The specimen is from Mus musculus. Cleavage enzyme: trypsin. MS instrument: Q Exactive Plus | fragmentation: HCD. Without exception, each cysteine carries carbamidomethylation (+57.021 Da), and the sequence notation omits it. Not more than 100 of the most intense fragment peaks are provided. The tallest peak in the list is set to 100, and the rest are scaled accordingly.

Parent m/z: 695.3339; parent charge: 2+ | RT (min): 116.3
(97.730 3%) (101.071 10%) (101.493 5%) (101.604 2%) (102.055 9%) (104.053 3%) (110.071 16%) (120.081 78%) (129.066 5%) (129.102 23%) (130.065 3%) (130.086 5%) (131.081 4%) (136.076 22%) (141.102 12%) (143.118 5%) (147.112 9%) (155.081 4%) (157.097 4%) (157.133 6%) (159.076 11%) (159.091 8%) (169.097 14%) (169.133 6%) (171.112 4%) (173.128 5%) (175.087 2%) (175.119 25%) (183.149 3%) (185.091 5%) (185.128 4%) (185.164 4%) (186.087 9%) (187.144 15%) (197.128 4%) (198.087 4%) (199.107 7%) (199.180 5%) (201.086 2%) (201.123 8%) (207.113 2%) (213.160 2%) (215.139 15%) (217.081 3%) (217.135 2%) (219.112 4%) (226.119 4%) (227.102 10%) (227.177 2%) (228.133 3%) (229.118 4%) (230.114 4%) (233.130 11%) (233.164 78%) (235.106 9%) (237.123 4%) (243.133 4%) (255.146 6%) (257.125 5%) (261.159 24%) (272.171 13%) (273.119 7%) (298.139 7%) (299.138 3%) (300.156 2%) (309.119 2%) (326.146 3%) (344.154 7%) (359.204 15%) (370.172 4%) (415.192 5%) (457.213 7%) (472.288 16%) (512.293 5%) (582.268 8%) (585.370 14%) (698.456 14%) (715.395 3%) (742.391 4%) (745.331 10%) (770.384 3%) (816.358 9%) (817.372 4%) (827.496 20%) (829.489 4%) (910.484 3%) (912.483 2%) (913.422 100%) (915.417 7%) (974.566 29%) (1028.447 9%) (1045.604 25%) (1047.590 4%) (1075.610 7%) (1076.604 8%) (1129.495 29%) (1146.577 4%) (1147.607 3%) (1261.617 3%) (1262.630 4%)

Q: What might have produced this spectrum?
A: FITDPAYFMER (very likely)

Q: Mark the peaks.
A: 102.06 imm(E), 104.05 imm(M), 120.08 imm(F), 136.08 imm(Y), 141.10 PA-CO internal, 169.10 PA internal, 175.12 y1, 187.14 IT-CO internal, 197.13 IT-H2O internal, 207.11 AY-CO internal, 215.14 IT internal, 217.08 TD internal, 233.16 a2, 235.11 AY internal, 261.16 b2, 457.21 y7(2+), 582.27 y4, 745.33 y5, 913.42 y7, 1028.45 y8, 1129.50 y9
Likely also present: ASGQAFELILSPR (2+), giving 159.08 b2, 272.17 y2, 344.15 b4, 359.20 y3, 415.19 b5, 472.29 y4, 585.37 y5, 698.46 y6, 827.50 y7, 974.57 y8, 1045.60 y9